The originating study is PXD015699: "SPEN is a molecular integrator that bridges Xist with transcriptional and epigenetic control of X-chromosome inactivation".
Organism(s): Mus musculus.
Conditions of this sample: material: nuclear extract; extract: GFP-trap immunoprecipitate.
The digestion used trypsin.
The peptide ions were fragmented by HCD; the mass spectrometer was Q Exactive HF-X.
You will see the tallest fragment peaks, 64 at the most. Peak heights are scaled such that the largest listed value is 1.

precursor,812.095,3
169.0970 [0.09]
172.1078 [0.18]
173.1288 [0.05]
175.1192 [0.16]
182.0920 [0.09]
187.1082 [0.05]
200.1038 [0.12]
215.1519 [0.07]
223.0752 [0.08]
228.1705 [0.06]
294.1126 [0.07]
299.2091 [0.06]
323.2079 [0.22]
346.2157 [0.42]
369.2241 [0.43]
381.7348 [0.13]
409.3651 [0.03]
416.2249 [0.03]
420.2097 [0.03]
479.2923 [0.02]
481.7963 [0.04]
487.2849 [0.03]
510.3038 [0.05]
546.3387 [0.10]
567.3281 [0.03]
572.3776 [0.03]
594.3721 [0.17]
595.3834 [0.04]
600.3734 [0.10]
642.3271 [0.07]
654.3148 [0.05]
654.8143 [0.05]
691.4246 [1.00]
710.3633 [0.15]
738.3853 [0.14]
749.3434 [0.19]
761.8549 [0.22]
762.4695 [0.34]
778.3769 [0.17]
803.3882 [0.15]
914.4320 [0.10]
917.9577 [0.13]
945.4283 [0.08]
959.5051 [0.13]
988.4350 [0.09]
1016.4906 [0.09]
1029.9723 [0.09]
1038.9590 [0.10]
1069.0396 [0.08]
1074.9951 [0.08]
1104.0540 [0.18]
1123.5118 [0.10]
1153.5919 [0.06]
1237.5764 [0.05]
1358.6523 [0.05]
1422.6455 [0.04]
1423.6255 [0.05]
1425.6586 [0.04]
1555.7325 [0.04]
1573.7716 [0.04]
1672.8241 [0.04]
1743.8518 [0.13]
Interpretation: KVASTLTEEGGGGGGGGGTVAPPKPPR - 99%
PTMs: none
Molecular formula: C103H172N32O36
Share of listed intensity explained: 61%
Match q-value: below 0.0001
From protein: Zinc finger protein 384 (Zfp384, Q3U1E7)
Residues: 276-302
Protein's organism: Mus musculus
Order not fixed by the main ion series: S4-T5, T7-E9, T19-V20, P23-K24
Fragment annotation:
169.0970 internal AP
175.1192 y1
228.1705 b2
299.2091 b3
323.2079 internal PPK
346.2157 y6++
369.2241 y3
381.7348 y7++
481.7963 y9++
487.2849 b5
510.3038 y10++
567.3281 y12++
572.3776 a6
594.3721 y5
600.3734 b6
691.4246 y6
738.3853 y18++
762.4695 y7
778.3769 b19-H2O++
917.9577 y21++
959.5051 b9
1104.0540 y25++
1153.5919 y26++
1358.6523 b16
1555.7325 b19-H2O
1672.8241 b20
1743.8518 b21